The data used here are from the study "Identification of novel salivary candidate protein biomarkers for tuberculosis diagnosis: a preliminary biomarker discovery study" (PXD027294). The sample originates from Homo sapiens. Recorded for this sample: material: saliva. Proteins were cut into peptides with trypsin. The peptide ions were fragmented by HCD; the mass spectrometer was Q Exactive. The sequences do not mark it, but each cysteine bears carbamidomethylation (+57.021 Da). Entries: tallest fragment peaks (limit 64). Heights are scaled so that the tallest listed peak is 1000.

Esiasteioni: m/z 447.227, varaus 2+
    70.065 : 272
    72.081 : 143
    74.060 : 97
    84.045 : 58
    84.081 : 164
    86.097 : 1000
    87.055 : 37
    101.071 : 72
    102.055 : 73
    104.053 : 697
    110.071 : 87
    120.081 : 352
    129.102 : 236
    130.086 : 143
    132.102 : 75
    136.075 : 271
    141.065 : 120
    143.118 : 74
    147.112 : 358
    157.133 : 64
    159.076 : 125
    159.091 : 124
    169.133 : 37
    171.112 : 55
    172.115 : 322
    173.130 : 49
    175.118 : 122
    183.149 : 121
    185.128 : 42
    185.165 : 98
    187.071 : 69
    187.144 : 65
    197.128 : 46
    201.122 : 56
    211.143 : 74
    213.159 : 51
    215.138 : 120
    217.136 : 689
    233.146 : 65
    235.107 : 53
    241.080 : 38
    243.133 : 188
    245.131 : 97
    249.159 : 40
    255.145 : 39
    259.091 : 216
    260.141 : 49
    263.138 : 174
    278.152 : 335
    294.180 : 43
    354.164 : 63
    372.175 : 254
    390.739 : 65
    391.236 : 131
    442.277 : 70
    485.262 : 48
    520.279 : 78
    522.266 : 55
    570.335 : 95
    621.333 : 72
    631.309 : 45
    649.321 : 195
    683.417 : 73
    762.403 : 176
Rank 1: MLEEIMK
Confidence: high, 99%
Elemental formula: C38H68N8O12S2
Bonds covered: 6 of 6
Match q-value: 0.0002
Observed mass: 892.439 Da
Peak labels: imm E-H2O (84.045), imm K-NH3 (84.081), imm L/I (86.097), imm E (102.055), imm M (104.053), y1-H2O+ (129.102), y1-NH3+ (130.086), y1+ (147.112), internal-LE-CO (215.138), a2+ (217.136), internal-EE-H2O (241.080), internal-LE (243.133), b2+ (245.131), internal-EE (259.091), y2-H2O+ (260.141), y2+ (278.152), internal-LEE-H2O (354.164), internal-LEE (372.175), y3+ (391.236), internal-LEEI (485.262), y4+ (520.279), y5-H2O+ (631.309), y5+ (649.321), y6+ (762.403)